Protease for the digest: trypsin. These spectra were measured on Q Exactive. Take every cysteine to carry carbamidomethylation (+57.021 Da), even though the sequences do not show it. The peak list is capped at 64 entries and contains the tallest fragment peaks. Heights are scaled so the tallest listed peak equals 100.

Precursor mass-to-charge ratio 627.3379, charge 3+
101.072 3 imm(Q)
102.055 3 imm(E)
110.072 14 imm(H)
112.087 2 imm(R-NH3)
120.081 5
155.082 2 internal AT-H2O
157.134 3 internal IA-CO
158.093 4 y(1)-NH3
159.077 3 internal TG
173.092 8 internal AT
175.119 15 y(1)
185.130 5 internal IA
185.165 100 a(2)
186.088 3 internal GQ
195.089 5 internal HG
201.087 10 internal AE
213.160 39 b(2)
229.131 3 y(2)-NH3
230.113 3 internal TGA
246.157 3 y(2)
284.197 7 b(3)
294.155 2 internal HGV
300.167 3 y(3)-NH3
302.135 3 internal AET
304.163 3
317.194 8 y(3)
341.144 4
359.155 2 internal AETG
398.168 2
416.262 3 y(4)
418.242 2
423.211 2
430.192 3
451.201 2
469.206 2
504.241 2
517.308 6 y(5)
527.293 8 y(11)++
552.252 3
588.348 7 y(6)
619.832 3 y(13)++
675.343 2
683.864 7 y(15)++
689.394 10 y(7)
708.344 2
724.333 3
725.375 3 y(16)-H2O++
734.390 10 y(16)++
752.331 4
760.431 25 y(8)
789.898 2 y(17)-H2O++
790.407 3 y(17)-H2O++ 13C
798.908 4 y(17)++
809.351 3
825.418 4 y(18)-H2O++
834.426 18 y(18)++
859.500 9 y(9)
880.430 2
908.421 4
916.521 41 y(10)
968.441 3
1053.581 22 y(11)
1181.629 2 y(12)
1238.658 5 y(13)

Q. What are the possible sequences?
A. VIAETGAGQHGVATATVAAR
Conf.: 99%
Runners-up: nothing close

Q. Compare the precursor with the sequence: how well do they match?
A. The calculated value is m/z 627.3377, and the resulting error is +0.4 ppm.